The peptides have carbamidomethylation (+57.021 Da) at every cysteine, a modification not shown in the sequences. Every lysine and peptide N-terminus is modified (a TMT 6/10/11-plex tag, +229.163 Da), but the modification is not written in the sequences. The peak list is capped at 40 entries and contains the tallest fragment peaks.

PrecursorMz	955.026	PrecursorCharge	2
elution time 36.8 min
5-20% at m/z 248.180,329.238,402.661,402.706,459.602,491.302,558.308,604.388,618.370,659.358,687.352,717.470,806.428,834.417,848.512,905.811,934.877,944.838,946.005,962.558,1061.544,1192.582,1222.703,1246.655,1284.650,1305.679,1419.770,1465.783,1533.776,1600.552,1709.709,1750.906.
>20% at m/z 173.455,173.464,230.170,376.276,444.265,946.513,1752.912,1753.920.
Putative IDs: {"VDNEFLNMLLDK": 0.99}
Explained intensity: 54%; Backbone bonds with an ion: 11 of 11; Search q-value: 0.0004; Protein match: SURP and G-patch domain-containing protein 2 (SUGP2, Q8IX01); Protein positions: 398-409; Neutral mass: 1908.037 Da
Interpreted peaks:
  376.28 y(1)
  491.30 y(2)
  604.39 y(3)
  717.47 y(4)
  848.51 y(5)
  962.56 y(6)
  1222.70 y(8)
  1465.78 y(10)
  329.24 b(1)
  444.27 b(2)
  558.31 b(3)
  687.35 b(4)
  834.42 b(5)
  1061.54 b(7)
  1192.58 b(8)
  1305.68 b(9)
  1533.78 b(11)
  659.36 a(4)
  806.43 a(5)
  946.51 precursor-NH3++
  230.17 tag ion

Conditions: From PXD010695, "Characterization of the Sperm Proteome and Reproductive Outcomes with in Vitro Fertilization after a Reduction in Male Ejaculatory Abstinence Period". Taxonomy: Homo sapiens. Recorded for this sample: material: sperm from semen; clinical group: normal. Enzyme: trypsin. Mass spectrometer: Orbitrap Fusion. Fragmentation method: HCD.